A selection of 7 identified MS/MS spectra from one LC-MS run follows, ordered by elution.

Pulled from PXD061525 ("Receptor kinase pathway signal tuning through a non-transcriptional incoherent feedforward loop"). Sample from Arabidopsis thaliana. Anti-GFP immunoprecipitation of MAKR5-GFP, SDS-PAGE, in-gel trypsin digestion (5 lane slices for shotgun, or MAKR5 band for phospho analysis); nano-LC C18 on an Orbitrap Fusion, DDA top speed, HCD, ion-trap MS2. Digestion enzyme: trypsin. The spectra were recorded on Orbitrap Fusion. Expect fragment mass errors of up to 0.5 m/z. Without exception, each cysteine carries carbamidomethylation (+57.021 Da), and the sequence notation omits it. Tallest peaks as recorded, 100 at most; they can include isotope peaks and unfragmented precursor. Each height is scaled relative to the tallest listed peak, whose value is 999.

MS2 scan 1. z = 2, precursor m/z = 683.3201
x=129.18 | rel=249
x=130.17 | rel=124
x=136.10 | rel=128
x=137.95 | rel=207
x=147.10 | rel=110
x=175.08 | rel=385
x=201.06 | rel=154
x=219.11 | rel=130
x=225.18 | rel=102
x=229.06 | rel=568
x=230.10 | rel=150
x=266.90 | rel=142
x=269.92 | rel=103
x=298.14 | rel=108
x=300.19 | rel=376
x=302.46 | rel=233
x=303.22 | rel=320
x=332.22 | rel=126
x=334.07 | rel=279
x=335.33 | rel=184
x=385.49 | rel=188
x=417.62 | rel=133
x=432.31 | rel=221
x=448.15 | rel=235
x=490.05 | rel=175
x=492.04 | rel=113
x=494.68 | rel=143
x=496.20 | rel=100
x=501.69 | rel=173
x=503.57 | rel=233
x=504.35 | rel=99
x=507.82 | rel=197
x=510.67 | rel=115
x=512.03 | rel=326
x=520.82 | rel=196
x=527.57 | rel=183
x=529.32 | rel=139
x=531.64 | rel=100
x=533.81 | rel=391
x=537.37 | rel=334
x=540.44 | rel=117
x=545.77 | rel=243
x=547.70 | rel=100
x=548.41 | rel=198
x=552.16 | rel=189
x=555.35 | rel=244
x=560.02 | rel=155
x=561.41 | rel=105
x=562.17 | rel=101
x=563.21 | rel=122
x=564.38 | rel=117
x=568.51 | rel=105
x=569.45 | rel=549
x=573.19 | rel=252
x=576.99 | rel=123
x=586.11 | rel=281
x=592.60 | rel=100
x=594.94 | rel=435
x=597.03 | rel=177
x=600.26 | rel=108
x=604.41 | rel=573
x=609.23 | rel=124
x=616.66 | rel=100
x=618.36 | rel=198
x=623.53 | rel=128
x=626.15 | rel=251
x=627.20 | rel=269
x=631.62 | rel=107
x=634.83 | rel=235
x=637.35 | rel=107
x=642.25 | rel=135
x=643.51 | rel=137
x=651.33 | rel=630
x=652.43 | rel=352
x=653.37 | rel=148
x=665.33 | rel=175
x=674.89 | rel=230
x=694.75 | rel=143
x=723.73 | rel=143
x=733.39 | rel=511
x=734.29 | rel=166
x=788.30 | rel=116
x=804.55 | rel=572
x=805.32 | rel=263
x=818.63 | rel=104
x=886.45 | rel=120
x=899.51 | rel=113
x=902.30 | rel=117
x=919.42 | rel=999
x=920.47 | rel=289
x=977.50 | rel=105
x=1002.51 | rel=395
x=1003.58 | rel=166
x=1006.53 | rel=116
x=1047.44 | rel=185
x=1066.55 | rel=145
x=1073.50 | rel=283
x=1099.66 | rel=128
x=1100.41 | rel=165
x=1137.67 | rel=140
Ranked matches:
1. LDAM[Oxidation]DAETAEKR (confident)
Modifications: oxidation on M4 | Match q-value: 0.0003 | From protein: ABC transporter F family member 1 (ABCF1, Q9FJH6) | Neutral mass: 1364.626 Da
Fragment annotation:
- 175.08: y1+
- 303.22: y2+
- 432.31: y3+
- 604.41: y5+
- 733.39: y6+
- 804.55: y7+
- 919.42: y8+
- 1066.55: y9+
- 533.81: y9++
- 1137.67: y10+
- 569.45: y10++
- 229.06: b2+
- 300.19: b3+
- 201.06: a2+
- 734.29: y6+ isotope
- 920.47: y8+ isotope

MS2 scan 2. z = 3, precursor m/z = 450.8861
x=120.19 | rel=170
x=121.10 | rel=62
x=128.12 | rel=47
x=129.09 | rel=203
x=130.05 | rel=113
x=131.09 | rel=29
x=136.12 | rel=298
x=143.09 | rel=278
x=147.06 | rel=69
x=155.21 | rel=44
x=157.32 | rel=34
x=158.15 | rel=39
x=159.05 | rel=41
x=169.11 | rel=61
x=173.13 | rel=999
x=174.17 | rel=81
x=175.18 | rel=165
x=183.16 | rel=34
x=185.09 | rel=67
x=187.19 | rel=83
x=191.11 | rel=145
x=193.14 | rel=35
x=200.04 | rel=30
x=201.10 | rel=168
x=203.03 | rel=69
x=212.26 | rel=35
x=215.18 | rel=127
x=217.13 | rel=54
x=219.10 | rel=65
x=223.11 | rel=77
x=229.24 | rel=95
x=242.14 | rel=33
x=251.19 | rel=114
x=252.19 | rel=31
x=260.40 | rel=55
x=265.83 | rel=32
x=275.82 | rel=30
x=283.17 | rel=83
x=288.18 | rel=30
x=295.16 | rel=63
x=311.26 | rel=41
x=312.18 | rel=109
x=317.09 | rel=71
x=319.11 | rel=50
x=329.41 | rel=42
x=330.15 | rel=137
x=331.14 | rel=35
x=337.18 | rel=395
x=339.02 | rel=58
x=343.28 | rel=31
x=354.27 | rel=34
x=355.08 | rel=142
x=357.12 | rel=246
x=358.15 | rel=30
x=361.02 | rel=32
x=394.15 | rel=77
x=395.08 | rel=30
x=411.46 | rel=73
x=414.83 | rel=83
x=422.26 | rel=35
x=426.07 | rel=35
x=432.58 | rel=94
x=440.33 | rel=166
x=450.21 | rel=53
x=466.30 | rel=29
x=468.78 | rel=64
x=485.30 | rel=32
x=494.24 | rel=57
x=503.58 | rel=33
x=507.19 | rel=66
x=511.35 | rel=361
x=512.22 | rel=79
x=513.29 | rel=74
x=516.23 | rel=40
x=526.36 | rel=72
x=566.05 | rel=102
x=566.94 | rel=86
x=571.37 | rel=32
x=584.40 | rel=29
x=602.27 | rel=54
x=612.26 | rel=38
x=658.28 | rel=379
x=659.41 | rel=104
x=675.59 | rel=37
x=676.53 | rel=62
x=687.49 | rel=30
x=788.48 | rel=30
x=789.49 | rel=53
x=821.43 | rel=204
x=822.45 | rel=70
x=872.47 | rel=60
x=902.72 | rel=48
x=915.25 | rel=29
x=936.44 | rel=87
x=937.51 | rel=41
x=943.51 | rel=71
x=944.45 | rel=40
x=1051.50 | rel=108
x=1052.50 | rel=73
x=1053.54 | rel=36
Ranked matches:
1. SIVDDYFAQHR (confident)
Modifications: none | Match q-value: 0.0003 | Neutral mass: 1349.636 Da
Fragment annotation:
- 175.18: y1+
- 312.18: y2+
- 440.33: y3+
- 511.35: y4+
- 658.28: y5+
- 330.15: y5++
- 821.43: y6+
- 936.44: y7+
- 468.78: y7++
- 1051.50: y8+
- 526.36: y8++
- 201.10: b2+
- 158.15: y1-NH3+
- 295.16: y2-NH3+
- 494.24: y4-NH3+
- 183.16: b2-H2O+
- 173.13: a2+
- 120.19: immonium F
- 136.12: immonium Y
- 659.41: y5+ isotope
- 822.45: y6+ isotope
- 937.51: y7+ isotope
- 1052.50: y8+ isotope

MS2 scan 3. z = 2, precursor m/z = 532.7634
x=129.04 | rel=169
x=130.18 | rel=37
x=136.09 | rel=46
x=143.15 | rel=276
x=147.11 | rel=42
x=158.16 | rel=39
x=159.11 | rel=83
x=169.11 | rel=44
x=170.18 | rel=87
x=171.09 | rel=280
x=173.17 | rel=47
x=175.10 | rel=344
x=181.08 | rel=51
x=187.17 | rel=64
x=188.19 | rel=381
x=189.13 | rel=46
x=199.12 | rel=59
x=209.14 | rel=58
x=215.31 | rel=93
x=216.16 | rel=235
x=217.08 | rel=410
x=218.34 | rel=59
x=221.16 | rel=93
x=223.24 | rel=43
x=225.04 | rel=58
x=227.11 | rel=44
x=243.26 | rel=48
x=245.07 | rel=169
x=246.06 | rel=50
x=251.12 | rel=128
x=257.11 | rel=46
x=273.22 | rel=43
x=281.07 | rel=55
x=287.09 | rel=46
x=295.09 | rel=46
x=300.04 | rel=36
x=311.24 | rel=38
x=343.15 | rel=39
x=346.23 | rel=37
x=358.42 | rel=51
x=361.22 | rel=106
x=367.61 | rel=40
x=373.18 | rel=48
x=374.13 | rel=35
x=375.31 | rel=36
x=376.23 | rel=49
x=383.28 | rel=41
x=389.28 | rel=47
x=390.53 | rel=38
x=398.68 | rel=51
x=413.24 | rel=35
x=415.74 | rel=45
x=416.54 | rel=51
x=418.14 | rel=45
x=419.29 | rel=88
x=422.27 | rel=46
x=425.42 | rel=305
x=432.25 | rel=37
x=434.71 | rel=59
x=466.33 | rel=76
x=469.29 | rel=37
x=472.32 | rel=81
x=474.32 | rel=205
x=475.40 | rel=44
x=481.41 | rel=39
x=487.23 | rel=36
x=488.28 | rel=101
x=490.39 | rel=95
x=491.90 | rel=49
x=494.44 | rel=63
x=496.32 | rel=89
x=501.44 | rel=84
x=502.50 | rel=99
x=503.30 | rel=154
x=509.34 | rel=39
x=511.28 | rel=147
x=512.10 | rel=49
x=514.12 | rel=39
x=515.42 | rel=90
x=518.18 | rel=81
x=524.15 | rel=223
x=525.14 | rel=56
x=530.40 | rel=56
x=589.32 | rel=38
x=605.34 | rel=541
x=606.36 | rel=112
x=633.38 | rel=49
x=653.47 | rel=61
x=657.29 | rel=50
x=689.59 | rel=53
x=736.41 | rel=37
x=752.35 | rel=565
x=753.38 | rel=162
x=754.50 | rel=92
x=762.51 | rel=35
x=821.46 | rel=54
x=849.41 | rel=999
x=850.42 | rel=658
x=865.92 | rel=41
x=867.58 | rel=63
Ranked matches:
1. NTPFMLADR (confident)
Modifications: none | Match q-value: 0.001 | Neutral mass: 1063.512 Da
Fragment annotation:
- 175.10: y1+
- 361.22: y3+
- 474.32: y4+
- 605.34: y5+
- 752.35: y6+
- 849.41: y7+
- 425.42: y7++
- 216.16: b2+
- 158.16: y1-NH3+
- 199.12: b2-NH3+
- 295.09: b3-H2O+
- 188.19: a2+
- 475.40: y4+ isotope
- 606.36: y5+ isotope
- 753.38: y6+ isotope
- 850.42: y7+ isotope

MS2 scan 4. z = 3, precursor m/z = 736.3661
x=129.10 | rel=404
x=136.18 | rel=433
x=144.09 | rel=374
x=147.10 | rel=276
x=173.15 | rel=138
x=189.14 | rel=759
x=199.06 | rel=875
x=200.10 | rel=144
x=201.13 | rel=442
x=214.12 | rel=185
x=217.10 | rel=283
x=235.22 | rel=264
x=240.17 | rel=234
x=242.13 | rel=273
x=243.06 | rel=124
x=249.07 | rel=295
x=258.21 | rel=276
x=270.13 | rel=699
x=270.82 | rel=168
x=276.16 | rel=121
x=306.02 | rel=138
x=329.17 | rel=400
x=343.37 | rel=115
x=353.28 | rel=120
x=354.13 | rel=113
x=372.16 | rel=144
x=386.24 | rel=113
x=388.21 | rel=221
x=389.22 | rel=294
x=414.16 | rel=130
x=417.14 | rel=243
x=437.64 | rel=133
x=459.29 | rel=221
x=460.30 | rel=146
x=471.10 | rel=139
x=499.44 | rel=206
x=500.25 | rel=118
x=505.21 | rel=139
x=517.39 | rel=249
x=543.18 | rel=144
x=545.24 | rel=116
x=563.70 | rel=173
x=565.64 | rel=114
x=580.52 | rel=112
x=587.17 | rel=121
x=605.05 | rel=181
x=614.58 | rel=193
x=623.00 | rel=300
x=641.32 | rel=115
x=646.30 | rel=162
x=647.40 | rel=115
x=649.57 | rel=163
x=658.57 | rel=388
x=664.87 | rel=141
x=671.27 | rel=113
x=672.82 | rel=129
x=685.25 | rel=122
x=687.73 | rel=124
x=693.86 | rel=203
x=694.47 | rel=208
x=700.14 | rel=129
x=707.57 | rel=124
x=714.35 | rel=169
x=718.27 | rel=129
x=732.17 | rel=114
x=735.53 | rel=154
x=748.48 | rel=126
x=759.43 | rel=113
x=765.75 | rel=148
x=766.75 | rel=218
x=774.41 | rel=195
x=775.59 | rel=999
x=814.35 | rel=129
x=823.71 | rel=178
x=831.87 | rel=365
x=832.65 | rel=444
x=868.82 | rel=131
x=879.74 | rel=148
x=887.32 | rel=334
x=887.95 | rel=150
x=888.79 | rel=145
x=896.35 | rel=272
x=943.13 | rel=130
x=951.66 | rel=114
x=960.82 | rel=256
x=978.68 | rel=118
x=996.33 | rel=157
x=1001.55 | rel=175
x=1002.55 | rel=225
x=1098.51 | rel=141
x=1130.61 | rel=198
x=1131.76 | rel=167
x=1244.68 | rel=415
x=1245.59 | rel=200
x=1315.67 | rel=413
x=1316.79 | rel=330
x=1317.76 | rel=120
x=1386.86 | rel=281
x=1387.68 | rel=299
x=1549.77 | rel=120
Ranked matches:
1. DTAEQIYAANENLQEKLEK (confident)
Modifications: none | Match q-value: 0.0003 | Neutral mass: 2206.076 Da
Fragment annotation:
- 147.10: y1+
- 276.16: y2+
- 389.22: y3+
- 517.39: y4+
- 646.30: y5+
- 774.41: y6+
- 1001.55: y8+
- 1130.61: y9+
- 1244.68: y10+
- 623.00: y10++
- 1315.67: y11+
- 658.57: y11++
- 1386.86: y12+
- 693.86: y12++
- 1549.77: y13+
- 775.59: y13++
- 831.87: y14++
- 960.82: y16++
- 996.33: y17++
- 217.10: b2+
- 417.14: b4+
- 545.24: b5+
- 129.10: y1-H2O+
- 199.06: b2-H2O+
- 270.13: b3-H2O+
- 641.32: b6-NH3+
- 189.14: a2+
- 136.18: immonium Y
- 1131.76: y9+ isotope
- 1245.59: y10+ isotope
- 1316.79: y11+ isotope
- 1387.68: y12+ isotope

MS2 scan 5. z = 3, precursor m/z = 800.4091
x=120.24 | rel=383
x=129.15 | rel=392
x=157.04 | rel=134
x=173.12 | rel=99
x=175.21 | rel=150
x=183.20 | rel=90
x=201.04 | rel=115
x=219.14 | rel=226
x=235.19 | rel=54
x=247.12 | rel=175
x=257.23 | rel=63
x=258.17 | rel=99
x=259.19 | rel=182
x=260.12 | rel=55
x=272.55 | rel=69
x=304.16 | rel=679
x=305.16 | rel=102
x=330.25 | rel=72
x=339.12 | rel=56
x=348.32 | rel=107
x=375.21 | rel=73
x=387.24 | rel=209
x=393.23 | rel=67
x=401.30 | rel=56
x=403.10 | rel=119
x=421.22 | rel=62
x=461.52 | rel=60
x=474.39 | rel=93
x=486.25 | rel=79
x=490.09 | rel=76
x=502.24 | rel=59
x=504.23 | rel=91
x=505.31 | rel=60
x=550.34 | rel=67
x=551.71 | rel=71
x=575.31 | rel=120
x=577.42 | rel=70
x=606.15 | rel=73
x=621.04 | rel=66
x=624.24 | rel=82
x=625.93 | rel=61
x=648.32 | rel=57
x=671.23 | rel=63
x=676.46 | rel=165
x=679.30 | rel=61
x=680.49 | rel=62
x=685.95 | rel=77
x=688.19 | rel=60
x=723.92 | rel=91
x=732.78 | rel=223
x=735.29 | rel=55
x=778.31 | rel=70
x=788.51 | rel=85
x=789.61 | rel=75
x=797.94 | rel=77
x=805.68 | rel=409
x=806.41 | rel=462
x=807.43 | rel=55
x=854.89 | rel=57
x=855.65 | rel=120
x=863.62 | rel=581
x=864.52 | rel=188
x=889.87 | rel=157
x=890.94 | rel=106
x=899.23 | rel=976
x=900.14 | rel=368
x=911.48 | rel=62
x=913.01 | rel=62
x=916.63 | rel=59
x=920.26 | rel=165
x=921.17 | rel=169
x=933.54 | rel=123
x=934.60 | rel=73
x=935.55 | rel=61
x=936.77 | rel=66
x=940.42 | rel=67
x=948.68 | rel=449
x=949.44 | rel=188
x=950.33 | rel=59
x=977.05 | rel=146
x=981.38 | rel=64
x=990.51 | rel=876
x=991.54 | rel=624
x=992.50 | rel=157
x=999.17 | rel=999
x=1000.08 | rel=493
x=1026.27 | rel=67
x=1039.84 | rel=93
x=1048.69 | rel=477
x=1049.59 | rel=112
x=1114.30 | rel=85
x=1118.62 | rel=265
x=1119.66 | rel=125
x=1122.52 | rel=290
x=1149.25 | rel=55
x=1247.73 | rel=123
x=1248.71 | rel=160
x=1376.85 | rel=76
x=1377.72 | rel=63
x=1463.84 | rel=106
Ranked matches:
1. GVFVTVADFSEEKGQETTSLVR (confident)
Modifications: none | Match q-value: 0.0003 | Neutral mass: 2398.205 Da
Fragment annotation:
- 175.21: y1+
- 387.24: y3+
- 474.39: y4+
- 575.31: y5+
- 676.46: y6+
- 933.54: y8+
- 990.51: y9+
- 1118.62: y10+
- 1247.73: y11+
- 624.24: y11++
- 1376.85: y12+
- 1463.84: y13+
- 732.78: y13++
- 863.62: y15++
- 899.23: y16++
- 948.68: y17++
- 999.17: y18++
- 1048.69: y19++
- 1122.52: y20++
- 157.04: b2+
- 304.16: b3+
- 504.23: b5+
- 797.94: b15++
- 913.01: b17++
- 257.23: y2-NH3+
- 788.51: y7-NH3+
- 486.25: b5-H2O+
- 129.15: a2+
- 375.21: a4+
- 403.10: b4+ or y7++
- 805.68: y14++ or y7+
- 120.24: immonium F
- 934.60: y8+ isotope
- 991.54: y9+ isotope
- 1119.66: y10+ isotope
- 1377.72: y12+ isotope

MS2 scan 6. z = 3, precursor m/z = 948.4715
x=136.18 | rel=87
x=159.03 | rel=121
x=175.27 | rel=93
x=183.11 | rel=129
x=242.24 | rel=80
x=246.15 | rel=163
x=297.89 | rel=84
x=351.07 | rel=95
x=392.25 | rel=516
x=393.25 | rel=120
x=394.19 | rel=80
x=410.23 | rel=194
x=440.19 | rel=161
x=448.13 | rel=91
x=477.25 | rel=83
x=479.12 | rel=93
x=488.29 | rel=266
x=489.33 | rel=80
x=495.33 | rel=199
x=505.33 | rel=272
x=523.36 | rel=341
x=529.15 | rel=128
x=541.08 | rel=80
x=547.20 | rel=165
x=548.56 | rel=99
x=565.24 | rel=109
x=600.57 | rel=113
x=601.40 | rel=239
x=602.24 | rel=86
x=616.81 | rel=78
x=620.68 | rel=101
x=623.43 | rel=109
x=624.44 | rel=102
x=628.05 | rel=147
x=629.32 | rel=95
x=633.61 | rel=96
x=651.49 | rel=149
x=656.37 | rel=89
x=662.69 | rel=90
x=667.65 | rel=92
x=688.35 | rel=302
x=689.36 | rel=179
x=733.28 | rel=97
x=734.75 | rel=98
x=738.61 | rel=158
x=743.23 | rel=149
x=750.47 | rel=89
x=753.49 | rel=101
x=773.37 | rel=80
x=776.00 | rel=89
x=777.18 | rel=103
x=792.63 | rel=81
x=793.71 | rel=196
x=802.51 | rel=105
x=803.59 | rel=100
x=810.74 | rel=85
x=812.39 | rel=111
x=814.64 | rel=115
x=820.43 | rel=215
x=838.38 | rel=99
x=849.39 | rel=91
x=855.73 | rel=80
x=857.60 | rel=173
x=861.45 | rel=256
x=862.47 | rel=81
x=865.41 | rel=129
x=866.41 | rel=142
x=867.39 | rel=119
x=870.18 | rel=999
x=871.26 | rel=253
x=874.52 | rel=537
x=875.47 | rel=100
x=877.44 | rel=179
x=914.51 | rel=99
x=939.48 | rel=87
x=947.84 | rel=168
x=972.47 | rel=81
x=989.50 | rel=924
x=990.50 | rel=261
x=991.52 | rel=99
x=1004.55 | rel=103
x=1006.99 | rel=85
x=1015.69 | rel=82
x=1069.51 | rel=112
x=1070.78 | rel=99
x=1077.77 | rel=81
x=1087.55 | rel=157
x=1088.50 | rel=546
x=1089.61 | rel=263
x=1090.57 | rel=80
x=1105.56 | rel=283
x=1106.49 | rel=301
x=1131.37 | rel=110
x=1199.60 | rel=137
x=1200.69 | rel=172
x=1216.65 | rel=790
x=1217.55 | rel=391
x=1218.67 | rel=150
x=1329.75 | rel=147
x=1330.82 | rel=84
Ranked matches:
1. YSGSSTPASGPIPGGPTIQVDWSLNQAR (confident)
Modifications: none | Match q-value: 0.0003 | Neutral mass: 2842.393 Da
Fragment annotation:
- 175.27: y1+
- 246.15: y2+
- 488.29: y4+
- 601.40: y5+
- 688.35: y6+
- 874.52: y7+
- 989.50: y8+
- 1088.50: y9+
- 1216.65: y10+
- 1329.75: y11+
- 870.18: y16++
- 1131.37: y22++
- 838.38: b9+
- 1105.56: b12+
- 814.64: b18++
- 972.47: y8-NH3+
- 1199.60: y10-NH3+
- 565.24: b6-H2O+
- 877.44: b10-H2O+
- 1087.55: b12-H2O+
- 159.03: immonium W
- 489.33: y4+ isotope
- 602.24: y5+ isotope
- 875.47: y7+ isotope
- 990.50: y8+ isotope
- 1089.61: y9+ isotope
- 1217.55: y10+ isotope
- 1330.82: y11+ isotope

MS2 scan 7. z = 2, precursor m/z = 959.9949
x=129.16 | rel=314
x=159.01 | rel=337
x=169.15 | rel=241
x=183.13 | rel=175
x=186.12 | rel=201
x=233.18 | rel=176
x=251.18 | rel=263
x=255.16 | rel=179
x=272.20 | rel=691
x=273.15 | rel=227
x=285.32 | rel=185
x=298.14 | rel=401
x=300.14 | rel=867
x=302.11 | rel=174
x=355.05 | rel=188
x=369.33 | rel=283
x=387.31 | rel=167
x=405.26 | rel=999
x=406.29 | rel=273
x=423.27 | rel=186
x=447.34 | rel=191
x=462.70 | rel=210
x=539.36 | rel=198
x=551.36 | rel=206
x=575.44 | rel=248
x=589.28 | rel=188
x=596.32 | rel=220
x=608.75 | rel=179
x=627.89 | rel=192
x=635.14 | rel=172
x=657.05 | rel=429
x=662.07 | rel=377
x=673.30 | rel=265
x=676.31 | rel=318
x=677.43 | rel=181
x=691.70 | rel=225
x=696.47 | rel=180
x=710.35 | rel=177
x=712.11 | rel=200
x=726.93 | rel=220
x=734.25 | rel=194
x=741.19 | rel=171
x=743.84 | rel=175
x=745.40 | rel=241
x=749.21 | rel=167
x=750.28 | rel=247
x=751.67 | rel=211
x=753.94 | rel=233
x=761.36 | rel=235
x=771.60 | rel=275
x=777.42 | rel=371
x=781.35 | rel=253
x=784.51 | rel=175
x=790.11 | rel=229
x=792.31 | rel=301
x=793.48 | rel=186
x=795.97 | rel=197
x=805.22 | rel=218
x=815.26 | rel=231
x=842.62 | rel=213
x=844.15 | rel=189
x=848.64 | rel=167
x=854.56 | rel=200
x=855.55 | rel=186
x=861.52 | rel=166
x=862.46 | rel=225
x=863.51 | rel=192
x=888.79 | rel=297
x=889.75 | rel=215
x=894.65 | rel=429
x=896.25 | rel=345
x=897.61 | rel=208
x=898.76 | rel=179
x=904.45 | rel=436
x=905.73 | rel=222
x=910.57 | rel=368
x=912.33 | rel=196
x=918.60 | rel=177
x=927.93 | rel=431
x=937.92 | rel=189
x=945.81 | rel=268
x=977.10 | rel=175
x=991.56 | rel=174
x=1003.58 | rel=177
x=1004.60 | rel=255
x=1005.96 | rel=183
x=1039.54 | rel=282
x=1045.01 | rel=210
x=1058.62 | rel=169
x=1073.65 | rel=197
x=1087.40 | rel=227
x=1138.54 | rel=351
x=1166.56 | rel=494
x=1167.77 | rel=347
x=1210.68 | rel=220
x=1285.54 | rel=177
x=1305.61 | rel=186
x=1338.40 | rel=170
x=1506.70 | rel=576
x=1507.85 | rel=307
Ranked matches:
1. WLLPAEAGYLETEGLEK (confident)
Modifications: none | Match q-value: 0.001 | Neutral mass: 1917.975 Da
Fragment annotation:
- 575.44: y5+
- 676.31: y6+
- 805.22: y7+
- 918.60: y8+
- 1138.54: y10+
- 1506.70: y14+
- 753.94: y14++
- 300.14: b2+
- 710.35: b6+
- 781.35: b7+
- 129.16: y1-H2O+
- 272.20: a2+
- 677.43: y6+ isotope
- 1507.85: y14+ isotope